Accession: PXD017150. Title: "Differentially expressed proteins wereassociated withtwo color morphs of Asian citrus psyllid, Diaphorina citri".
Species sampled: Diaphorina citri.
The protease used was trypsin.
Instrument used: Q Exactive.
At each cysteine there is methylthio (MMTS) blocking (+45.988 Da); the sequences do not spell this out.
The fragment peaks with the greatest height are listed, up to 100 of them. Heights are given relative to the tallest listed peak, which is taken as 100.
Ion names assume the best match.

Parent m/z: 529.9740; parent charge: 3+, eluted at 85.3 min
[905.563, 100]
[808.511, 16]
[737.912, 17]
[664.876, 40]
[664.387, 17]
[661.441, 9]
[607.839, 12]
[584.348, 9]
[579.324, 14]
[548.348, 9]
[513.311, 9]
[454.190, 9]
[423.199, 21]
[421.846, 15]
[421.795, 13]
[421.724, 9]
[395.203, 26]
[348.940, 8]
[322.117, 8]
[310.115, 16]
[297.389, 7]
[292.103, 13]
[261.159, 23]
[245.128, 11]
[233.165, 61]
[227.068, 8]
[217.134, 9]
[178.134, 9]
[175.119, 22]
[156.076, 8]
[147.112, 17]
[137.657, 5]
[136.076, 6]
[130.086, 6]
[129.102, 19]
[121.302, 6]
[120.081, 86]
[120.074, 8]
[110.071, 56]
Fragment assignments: 905.563 [y7]; 120.081 [F immonium]; 233.165 [a2]; 110.071 [H immonium]; 261.159 [b2]; 175.119 [y1]; 423.199 [int(LGDH)]; 737.912 [y12++]; 664.387 [y11++]; 310.115 [int(GDH)]; 808.511 [y6]; 579.324 [y9++]; 607.839 [y10++]; 245.128 [int(PF)]; 217.134 [int(PF-CO)]; 661.441 [y5]; 548.348 [y4]
Likeliest peptide: LFLGDHPFLFLIR - almost certain, 99%
Mods: none
Chemical formula: C80H118N18O16
Share of listed intensity explained: 66%
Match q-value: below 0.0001
Protein match: Serpin-Z1C isoform X11 (LOC103518206, A0A1S3DHG4)
Protein's organism: Diaphorina citri
Residues the ladder does not order: D5-H6, F10-I12